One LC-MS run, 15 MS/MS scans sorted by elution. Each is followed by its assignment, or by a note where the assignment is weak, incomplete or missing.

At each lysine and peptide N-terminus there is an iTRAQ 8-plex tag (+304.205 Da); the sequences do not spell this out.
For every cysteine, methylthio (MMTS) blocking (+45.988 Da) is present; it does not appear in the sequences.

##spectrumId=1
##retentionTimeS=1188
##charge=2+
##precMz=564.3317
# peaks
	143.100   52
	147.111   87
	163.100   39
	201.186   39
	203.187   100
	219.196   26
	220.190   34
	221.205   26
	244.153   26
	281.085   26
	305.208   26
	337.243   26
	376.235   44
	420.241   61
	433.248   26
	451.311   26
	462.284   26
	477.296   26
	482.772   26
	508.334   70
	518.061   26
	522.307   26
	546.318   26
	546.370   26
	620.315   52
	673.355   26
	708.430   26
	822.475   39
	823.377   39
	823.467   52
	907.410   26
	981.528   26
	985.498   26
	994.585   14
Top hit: none found

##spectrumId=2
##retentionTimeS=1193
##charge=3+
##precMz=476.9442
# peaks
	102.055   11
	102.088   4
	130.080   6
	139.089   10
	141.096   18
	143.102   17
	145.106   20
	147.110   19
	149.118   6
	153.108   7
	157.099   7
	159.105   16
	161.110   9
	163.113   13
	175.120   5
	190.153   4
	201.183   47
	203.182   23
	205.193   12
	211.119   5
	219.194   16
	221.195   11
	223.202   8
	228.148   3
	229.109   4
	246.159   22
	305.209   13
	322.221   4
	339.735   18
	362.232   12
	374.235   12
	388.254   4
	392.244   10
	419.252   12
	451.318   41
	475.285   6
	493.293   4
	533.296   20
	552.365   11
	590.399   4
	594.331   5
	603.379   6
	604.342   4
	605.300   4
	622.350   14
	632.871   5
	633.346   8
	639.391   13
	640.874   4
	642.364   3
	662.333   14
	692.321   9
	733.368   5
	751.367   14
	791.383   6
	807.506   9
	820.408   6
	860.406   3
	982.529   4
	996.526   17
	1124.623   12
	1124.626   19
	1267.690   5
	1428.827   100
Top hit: STEEARK 0.90
Annotation: [(102.06, "imm(E)"), (339.74, "y3(2+)"), (392.24, "b1"), (451.32, "y1"), (475.29, "b2-H2O"), (493.29, "b2"), (590.40, "y2-NH3"), (594.33, "a3"), (733.37, "b4-H2O"), (751.37, "b4"), (807.51, "y4"), (1428.83, "prec")]

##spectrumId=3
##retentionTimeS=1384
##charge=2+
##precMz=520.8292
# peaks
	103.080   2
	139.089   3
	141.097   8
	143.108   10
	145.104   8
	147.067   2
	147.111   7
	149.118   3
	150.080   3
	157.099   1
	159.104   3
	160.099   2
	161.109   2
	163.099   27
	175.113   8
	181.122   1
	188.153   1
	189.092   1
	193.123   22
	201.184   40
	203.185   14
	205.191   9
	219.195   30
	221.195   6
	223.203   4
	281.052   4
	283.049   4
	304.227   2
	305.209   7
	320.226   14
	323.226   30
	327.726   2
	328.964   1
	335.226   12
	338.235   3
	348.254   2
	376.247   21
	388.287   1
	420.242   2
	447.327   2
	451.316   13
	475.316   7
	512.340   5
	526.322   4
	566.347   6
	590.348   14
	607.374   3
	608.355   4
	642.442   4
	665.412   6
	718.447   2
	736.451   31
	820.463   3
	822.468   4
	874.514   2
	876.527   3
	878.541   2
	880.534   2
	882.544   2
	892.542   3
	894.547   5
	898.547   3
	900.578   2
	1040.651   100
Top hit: no peptide assigned

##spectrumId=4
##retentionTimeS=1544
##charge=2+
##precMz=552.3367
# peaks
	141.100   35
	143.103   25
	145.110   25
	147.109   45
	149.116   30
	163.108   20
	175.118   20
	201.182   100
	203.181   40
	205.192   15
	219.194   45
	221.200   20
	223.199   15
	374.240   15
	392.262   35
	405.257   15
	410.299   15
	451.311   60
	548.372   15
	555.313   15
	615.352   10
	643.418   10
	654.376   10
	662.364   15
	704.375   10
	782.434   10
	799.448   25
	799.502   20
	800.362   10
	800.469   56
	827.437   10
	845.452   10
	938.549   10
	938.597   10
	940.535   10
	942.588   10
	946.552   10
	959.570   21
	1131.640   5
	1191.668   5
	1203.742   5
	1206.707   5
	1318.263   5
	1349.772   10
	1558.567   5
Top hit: unassigned

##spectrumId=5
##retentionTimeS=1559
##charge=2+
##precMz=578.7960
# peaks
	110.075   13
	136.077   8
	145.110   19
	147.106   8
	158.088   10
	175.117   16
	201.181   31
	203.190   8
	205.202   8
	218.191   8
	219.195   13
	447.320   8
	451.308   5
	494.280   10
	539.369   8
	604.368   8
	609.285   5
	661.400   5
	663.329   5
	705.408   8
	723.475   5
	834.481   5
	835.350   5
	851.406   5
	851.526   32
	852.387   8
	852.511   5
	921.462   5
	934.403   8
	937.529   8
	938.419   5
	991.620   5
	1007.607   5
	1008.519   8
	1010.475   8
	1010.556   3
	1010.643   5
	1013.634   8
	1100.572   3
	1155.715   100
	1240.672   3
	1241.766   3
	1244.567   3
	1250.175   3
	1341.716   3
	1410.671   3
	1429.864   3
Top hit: no peptide assigned

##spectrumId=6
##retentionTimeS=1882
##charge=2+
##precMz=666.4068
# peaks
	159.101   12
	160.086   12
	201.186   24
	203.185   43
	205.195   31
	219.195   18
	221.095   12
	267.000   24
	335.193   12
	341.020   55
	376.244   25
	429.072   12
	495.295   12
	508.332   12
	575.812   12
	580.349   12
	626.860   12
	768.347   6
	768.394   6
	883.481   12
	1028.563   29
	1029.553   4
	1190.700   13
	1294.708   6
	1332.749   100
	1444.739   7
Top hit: not identified

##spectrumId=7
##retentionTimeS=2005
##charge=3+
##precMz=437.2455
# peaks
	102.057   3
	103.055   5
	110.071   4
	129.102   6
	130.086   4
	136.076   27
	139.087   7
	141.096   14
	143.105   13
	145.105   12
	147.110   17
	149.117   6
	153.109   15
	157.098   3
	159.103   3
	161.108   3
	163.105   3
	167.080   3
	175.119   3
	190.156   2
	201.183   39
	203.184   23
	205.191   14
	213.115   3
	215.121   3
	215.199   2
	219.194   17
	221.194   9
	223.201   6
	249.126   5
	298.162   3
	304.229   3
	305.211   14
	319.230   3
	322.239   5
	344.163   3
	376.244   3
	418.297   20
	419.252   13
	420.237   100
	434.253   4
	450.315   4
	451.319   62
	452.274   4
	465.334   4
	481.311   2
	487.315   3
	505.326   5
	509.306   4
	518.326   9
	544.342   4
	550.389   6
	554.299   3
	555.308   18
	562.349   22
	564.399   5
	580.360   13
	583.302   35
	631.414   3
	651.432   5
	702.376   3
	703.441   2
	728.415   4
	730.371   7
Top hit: unknown

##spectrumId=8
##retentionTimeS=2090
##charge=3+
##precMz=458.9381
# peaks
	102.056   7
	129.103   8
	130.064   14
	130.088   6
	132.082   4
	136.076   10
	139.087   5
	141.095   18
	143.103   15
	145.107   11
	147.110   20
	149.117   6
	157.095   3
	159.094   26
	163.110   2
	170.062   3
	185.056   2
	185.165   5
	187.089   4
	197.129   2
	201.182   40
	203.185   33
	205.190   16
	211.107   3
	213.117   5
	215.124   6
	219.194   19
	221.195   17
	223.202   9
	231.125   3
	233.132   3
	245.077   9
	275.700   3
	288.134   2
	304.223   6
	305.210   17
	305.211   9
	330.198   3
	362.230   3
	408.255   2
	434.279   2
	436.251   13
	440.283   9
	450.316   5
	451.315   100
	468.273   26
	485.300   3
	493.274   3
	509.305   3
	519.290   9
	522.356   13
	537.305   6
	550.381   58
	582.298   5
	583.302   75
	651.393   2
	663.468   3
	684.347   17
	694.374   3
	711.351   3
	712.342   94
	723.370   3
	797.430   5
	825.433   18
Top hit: unknown

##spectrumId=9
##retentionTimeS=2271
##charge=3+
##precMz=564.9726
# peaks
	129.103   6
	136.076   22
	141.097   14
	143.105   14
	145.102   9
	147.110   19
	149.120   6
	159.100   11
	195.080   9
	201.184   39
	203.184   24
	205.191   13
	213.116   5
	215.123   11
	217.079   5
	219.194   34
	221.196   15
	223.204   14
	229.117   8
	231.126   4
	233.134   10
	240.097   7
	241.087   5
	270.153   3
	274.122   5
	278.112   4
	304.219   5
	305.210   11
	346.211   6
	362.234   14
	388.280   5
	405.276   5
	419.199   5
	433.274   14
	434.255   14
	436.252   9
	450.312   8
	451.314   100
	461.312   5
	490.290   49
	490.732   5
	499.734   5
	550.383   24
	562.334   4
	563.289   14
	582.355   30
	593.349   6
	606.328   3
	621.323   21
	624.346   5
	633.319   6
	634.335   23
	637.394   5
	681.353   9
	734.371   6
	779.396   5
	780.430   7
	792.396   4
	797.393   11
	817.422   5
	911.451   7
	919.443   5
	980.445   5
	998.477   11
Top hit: EEAYNSLMK 0.99
Annotation: [(136.08, "imm(Y)"), (305.21, "tag ion"), (434.26, "b1"), (451.31, "y1"), (563.29, "b2"), (582.36, "y2"), (606.33, "a3"), (621.32, "y8-H2O(2+)"), (634.34, "b3"), (779.40, "b4-H2O"), (797.39, "b4"), (911.45, "b5"), (980.45, "b6-H2O"), (998.48, "b6")]

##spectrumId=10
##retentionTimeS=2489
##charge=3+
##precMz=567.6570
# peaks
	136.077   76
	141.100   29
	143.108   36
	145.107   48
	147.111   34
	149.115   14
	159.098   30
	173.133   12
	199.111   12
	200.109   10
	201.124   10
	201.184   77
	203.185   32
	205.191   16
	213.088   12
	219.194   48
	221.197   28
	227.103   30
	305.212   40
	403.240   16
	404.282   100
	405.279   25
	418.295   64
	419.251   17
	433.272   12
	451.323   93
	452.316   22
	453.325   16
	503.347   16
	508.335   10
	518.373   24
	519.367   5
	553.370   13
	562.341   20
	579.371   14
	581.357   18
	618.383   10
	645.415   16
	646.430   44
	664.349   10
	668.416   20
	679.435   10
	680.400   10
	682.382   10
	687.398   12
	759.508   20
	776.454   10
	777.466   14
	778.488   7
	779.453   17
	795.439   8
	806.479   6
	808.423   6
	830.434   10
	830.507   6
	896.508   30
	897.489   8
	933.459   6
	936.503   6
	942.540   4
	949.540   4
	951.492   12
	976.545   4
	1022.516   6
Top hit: unidentified

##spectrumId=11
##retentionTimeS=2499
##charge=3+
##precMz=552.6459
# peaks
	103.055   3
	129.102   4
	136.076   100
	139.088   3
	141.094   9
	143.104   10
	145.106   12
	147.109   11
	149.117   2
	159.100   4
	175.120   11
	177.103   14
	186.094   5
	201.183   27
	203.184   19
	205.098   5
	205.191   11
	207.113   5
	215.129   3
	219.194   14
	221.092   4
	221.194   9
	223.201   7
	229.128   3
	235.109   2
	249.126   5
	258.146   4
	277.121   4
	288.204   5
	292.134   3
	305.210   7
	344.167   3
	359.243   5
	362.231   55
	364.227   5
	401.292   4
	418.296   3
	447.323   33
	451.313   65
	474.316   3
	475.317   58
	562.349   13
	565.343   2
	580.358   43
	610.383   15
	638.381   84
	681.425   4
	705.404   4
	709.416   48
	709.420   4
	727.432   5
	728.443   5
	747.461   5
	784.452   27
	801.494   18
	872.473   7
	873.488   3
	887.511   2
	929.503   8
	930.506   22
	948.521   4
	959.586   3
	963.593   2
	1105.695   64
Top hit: unknown

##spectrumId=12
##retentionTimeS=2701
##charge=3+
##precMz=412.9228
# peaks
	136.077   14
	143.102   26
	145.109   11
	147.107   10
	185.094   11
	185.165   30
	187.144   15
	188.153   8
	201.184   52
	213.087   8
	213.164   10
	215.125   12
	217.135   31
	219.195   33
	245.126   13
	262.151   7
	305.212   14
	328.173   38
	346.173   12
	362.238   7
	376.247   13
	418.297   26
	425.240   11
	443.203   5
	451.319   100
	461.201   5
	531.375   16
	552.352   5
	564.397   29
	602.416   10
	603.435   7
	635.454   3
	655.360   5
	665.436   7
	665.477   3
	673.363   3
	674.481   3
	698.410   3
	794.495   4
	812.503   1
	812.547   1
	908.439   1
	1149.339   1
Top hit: no confident match

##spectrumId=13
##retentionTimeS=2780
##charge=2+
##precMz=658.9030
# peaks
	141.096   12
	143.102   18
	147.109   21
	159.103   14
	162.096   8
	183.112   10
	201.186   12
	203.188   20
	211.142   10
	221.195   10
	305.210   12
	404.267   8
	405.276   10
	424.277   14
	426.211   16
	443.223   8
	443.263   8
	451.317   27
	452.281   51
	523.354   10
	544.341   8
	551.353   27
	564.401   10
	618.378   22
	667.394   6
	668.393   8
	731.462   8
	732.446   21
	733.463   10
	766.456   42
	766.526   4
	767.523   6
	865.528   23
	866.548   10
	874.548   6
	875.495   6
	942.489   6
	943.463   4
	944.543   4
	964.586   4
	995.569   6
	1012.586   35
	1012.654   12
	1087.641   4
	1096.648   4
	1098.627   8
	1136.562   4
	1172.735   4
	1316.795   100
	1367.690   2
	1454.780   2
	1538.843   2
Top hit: not identified

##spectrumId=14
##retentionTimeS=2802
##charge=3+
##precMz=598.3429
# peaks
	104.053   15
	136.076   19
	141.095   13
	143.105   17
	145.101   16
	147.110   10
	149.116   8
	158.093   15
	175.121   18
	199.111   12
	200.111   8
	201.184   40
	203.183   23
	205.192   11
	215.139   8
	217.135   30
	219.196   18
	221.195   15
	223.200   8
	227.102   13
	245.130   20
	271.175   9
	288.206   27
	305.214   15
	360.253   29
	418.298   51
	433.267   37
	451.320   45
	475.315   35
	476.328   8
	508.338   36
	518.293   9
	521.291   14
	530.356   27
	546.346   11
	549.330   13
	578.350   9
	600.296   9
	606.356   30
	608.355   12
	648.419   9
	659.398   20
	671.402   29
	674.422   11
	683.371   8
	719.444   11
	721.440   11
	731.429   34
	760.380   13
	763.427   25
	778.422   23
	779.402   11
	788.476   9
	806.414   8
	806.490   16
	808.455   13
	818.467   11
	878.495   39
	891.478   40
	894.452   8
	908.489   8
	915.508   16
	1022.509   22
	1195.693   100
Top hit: not identified

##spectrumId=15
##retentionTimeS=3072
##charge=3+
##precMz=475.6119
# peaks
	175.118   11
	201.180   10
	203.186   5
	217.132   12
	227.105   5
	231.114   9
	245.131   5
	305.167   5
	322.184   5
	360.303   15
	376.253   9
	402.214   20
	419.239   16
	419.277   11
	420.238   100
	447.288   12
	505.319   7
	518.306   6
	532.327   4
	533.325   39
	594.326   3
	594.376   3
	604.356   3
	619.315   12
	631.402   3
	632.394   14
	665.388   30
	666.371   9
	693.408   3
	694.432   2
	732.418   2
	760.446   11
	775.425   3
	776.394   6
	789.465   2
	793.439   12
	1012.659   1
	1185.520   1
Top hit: DIVQFVPFR 0.99
Annotation: [(175.12, "y1"), (322.18, "y2"), (402.21, "y3-NH3"), (419.24, "y3"), (420.24, "b1"), (505.32, "a2"), (518.31, "y4"), (533.33, "b2"), (632.39, "b3"), (665.39, "y5"), (760.45, "b4"), (776.39, "y6-NH3"), (793.44, "y6")]

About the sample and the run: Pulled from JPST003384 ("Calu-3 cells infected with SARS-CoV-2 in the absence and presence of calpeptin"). Sample organism: Homo sapiens. Experimental condition: strain: Calu-3; material: cells. Peptides were generated by digestion with trypsin. These spectra were measured on TripleTOF 5600.